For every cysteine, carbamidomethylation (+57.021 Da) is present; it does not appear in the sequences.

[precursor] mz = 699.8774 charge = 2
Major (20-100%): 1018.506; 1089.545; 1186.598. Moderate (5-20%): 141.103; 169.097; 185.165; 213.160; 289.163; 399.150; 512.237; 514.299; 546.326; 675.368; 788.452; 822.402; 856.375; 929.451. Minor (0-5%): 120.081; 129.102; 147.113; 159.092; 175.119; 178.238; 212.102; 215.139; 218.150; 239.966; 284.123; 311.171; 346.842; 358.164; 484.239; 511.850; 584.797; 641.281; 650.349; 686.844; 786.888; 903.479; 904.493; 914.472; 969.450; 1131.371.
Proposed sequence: VLPADDIESQLAK
Certainty: high, 99%
PTMs: none
Elemental formula: C61H103N15O22
Mass error: +0.0 ppm
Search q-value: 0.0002
Protein: Protein wings apart-like isoform X1 (LOC113496351, A0A7E5VST7)
Order not shown by the fragments: S9-L11
Marked peaks: 129.102: y1-H2O, 141.103: int. PA-CO, 147.113: y1, 169.097: int. PA, 185.165: a2, 213.160: b2, 218.150: y2, 284.123: int. PAD, 358.164: int. DIE, 399.150: int. PADD, 512.237: int. PADDI, 546.326: y5, 584.797: y11-H2O^2+, 641.281: int. PADDIE, 650.349: y12^2+, 675.368: y6, 788.452: y7, 903.479: y8, 1018.506: y9, 1089.545: y10, 1186.598: y11

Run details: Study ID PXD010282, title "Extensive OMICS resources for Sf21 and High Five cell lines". Species listed for the study: Spodoptera frugiperda and Trichoplusia ni. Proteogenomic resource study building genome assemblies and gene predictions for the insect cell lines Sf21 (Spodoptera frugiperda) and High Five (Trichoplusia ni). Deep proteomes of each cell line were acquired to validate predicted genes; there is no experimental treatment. Experimental condition: strain: High Five; material: cells; extract: tryptic peptides, high pH reversed-phase prefractionated; method: MaxQuant Andromeda peak list, HCD FTMS. Protein cleavage by trypsin. Peaks come from MaxQuant's processed lists, in which most multiply charged fragments are given as 1+.